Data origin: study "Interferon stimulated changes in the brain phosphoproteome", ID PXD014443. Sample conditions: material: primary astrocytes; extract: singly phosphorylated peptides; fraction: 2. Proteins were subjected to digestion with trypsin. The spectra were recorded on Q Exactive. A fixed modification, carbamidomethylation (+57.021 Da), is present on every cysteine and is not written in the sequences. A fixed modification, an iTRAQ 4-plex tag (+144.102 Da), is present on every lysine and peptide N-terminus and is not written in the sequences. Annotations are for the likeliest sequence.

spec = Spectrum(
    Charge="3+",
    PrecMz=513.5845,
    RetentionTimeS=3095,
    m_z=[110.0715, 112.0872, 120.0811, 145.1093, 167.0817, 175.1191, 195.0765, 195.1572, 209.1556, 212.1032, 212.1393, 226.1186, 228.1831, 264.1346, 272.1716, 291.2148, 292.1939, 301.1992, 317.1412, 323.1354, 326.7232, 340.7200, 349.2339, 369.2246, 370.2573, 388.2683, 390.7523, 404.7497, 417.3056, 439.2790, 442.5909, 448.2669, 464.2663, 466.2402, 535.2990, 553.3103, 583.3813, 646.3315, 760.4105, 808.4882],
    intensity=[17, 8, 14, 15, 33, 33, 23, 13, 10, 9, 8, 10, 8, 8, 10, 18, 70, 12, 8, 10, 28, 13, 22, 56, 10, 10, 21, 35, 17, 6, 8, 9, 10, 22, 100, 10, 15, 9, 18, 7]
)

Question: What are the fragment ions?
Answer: y1 +R 175.1191; y2 +P 272.1716; y3 +P 369.2246; y5++ +PS[Phospho] 317.1412; b1 +K 417.3056; b1++ 209.1556; y5-H3PO4 535.2990; b3-H3PO4 583.3813; b3-H3PO4++ 292.1939; b4-H3PO4++ 340.7200; b5-H3PO4 808.4882; b5-H3PO4++ 404.7497; internal PQ 226.1186; imm. R-NH3 112.0872; cleaved tag 145.1093

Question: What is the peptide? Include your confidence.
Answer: KPS[Phospho]PQPS[Phospho]PPR
Assignment confidence: very strong
Alternative assignments: none close